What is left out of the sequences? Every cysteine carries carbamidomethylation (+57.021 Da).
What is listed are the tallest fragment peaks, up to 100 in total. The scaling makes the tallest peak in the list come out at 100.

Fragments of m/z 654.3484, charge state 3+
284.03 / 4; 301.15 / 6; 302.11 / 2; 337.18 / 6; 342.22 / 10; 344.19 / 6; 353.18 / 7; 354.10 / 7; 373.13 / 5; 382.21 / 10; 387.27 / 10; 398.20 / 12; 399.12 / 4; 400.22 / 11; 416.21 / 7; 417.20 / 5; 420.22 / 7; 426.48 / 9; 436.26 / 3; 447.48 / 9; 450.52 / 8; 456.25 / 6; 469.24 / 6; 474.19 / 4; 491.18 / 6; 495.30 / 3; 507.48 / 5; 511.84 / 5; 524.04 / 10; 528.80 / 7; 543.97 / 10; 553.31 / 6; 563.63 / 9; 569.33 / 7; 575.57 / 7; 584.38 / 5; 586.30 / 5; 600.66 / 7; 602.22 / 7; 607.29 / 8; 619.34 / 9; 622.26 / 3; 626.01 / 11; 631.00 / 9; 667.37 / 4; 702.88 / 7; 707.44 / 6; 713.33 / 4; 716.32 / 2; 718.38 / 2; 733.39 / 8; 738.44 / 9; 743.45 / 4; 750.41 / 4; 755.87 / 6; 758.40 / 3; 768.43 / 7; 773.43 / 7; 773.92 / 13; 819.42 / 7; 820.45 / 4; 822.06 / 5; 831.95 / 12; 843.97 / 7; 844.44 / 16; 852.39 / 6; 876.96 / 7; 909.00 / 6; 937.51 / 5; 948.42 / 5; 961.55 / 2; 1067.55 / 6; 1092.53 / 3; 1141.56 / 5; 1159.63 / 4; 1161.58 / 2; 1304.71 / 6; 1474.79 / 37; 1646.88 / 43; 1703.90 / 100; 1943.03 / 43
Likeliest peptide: SGLGTAAVIVMDKDTDLVR (99%)
PTMs: none; Elemental formula: C83H145N23O29S; Explained intensity: 37%; Bond coverage: 11 of 18; Source protein: NADH-quinone oxidoreductase subunit F (nuoF, A0A0H3C9B9); Location: 317-335; Species: Caulobacter vibrioides; Measured neutral mass: 1960.023 Da; Order taken from the database: A7-V8, I9-V10, M11-K13, D14-D16, V18-R19
Peak annotations:
301.15 internal GTAA
387.27 y3
398.20 b5-18
416.21 b5
469.24 b6-18
718.38 y6
773.43 y14^2
844.44 b17^2
909.00 y17^2
937.51 y18^2
1092.53 y9
1304.71 y11
1474.79 y13
1646.88 y15
1703.90 y16

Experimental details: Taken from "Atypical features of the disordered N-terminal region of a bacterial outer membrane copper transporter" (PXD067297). The sample is from Caulobacter vibrioides NA1000. Cleavage enzyme: trypsin. Instrument = timsTOF Pro.